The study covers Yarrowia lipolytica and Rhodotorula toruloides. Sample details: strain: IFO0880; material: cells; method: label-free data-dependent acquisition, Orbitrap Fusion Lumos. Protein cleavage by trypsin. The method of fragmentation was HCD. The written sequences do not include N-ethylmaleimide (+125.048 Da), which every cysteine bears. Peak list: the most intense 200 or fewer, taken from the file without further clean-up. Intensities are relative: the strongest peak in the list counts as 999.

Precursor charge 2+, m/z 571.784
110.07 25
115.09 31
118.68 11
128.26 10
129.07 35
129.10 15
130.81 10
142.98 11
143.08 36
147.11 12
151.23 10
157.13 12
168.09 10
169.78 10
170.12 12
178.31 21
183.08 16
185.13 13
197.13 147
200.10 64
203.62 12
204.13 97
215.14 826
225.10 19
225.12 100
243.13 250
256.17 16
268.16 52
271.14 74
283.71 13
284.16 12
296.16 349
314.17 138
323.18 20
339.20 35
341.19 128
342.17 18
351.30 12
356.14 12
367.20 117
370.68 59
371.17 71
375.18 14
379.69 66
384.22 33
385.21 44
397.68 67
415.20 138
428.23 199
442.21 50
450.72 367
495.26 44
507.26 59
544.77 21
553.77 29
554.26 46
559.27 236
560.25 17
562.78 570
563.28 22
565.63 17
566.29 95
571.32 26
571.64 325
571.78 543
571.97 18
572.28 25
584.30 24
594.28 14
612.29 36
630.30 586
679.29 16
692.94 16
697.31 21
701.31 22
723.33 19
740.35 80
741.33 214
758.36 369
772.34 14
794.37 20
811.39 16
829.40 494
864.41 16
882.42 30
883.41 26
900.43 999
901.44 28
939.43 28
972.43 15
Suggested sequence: EIAAQAMSHGK
Confidence: secure, 99%
Modified residues: none | Theoretical neutral mass: 1141.5550 Da | Explained intensity: 87% | Measured neutral mass: 1141.553 Da | Residues the ladder does not order: none
Explained peaks:
y9: 900.43
a2: 215.14
y6: 630.30
precursor-18^2: 562.78
precursor^2: 571.78
y8: 829.40
y7: 758.36
y9^2: 450.72
b3-18: 296.16
b2: 243.13
y5: 559.27
y7-17: 741.33
y4: 428.23
y8^2: 415.20
b3: 314.17
y3: 341.19
b4-18: 367.20
b2-18: 225.12
y2: 204.13
b6-18: 566.29
y7-18: 740.35
AAQ internal: 271.14
y7-17^2: 371.17
y7^2: 379.69
AQ internal: 200.10
y10^2: 507.26
y7-18^2: 370.68
y9-17^2: 442.21
b5-18: 495.26
b4: 385.21
y6-18: 612.29
AA internal: 143.08
IAAQ internal: 384.22
AA-28 internal: 115.09
y9-18: 882.42
y9 M+1: 901.44
b9: 939.43
immonium H: 110.07
precursor^2 M+1: 572.28
b6: 584.30
precursor-18^2 M+1: 563.28
y3-18: 323.18
SH internal: 225.10
AAQA internal: 342.17
IAA internal: 256.17
y8-18: 811.39
y1-18: 129.10
IA internal: 185.13
IA-28 internal: 157.13
MSH internal: 356.14
y1: 147.11